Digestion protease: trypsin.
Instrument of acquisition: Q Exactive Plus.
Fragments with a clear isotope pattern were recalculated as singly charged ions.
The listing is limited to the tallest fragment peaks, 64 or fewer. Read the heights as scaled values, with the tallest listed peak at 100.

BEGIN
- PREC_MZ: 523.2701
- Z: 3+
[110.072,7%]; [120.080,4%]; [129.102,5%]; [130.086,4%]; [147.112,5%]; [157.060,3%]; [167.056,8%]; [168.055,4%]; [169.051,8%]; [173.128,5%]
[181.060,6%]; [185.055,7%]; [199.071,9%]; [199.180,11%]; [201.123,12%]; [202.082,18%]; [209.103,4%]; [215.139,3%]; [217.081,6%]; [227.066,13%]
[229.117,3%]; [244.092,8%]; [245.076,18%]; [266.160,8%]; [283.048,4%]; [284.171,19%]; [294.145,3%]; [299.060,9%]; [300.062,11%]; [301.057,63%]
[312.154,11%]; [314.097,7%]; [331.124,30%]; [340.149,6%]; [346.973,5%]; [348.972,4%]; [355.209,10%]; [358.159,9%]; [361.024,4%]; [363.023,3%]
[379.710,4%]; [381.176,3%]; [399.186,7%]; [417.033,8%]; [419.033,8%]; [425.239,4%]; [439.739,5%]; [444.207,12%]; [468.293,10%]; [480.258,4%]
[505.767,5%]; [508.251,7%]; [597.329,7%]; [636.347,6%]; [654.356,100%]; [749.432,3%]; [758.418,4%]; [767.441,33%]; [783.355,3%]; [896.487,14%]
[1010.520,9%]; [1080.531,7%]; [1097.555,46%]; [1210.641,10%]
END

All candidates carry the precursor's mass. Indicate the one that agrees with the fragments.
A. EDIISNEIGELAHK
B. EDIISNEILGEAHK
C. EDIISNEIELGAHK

EDIISNEIGELAHK, option A. Matched fragment ions of the b and y series: 14 for A, 12 for B and 12 for C.

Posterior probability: 0.99
Ions assigned:
110.072,imm H
129.102,y1-H2O
130.086,y1-NH3
147.112,y1
173.128,int. IS-CO
201.123,int. IS
202.082,int. SN
209.103,int. AH
217.081,a2
227.066,b2-H2O
229.117,int. DI
244.092,int. NE
245.076,b2
266.160,y2-H2O
284.171,y2
331.124,int. SNE
340.149,b3-H2O
355.209,y3
358.159,b3
439.739,y8-H2O++
444.207,int. ISNE
468.293,y4
480.258,y13+++
505.767,y9++
597.329,y5
636.347,y6-H2O
654.356,y6
749.432,y7-H2O
767.441,y7
783.355,b7-H2O
896.487,y8
1010.520,y9
1080.531,y10-NH3
1097.555,y10
1210.641,y11